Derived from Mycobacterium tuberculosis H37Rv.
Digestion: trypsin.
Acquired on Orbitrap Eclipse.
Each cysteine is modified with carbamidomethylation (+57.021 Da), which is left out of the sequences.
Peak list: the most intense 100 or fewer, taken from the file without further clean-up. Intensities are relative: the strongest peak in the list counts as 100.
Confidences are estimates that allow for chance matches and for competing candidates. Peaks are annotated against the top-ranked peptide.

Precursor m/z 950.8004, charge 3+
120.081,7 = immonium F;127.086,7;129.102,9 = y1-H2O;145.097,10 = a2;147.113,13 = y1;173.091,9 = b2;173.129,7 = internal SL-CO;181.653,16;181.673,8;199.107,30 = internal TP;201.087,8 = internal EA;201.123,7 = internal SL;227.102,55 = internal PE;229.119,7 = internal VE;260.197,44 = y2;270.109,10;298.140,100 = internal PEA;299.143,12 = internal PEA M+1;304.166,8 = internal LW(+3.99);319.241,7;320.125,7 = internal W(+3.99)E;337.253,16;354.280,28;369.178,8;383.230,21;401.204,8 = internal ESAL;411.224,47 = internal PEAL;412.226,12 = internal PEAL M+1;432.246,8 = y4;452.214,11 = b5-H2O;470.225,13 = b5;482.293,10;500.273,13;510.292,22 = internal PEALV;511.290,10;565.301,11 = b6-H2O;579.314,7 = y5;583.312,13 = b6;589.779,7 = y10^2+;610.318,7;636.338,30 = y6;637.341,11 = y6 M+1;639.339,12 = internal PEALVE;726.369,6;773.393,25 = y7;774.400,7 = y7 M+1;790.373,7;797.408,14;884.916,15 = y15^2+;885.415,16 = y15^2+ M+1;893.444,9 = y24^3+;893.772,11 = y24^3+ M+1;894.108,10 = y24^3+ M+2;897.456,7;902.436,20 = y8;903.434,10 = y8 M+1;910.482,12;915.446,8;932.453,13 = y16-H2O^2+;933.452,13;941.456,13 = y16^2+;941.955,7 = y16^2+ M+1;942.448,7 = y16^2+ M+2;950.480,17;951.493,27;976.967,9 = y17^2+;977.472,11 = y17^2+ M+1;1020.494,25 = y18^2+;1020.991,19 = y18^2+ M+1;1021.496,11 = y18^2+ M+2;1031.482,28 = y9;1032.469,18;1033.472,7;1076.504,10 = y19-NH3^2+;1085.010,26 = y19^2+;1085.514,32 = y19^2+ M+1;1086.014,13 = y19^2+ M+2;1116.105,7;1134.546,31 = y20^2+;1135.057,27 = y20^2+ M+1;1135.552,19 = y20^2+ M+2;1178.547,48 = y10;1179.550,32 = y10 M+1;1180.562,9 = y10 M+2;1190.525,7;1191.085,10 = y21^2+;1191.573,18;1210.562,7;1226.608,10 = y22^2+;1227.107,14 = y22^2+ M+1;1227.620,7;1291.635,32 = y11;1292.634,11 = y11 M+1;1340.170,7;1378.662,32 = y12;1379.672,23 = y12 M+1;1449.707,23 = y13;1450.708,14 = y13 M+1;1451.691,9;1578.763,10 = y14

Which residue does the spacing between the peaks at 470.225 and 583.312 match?
The difference is 113.087, which corresponds to leucine or isoleucine (L/I), residue mass 113.084.

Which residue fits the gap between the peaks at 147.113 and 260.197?
The gap comes to 113.084. The residue that fits is leucine or isoleucine (L/I), residue mass 113.084.

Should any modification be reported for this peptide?
Yes. On the peptide: oxidation to kynurenine on W12.

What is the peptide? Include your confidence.
ATPEALVESALW(+3.99)EASLFEEHGFGDIK
ID confidence: 0.90